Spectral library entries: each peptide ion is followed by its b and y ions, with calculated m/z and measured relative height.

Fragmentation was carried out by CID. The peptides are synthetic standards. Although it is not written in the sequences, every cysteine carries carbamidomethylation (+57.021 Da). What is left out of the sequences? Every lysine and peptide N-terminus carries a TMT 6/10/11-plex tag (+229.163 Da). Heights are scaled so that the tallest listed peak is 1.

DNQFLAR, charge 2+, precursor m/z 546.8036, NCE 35
175.119|0.160 y1
246.156|0.030 y2
345.197|0.650 b1
359.240|0.040 y3
459.240|0.100 b2
506.309|0.070 y4
587.299|0.450 b3
634.367|0.070 y5
734.367|0.640 b4
748.410|1.000 y6
847.451|0.610 b5
918.488|0.640 b6

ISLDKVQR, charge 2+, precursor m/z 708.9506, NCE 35
303.178|0.010 y2
343.254|0.130 b1
380.256|0.230 y4(2+)
402.246|0.030 y3
430.286|0.060 b2
437.769|0.020 y5(2+)
494.311|0.030 y6(2+)
508.331|0.040 b5(2+)
537.827|0.050 y7(2+)
543.370|0.060 b3
557.865|0.050 b6(2+)
621.895|0.220 b7(2+)
658.397|1.000 b4
759.504|0.850 y4
874.531|0.080 y5
987.615|0.050 y6
1015.655|0.050 b5
1074.647|0.310 y7
1114.724|0.040 b6
1242.782|0.190 b7

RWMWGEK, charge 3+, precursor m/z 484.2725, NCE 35
188.642|0.030 y1(2+)
193.639|0.040 b1(2+)
286.679|0.080 b2(2+)
352.199|0.110 b3(2+)
374.713|0.060 y4(2+)
376.276|0.460 y1
386.271|0.100 b1
440.233|0.010 y5(2+)
445.239|0.150 b4(2+)
473.750|0.110 b5(2+)
505.318|0.230 y2
538.271|0.300 b6(2+)
562.340|1.000 y3
572.351|0.020 b2
703.391|0.050 b3
748.419|0.230 y4
879.460|0.040 y5
889.470|0.020 b4
946.492|0.010 b5
1065.539|0.030 y6
1075.535|0.020 b6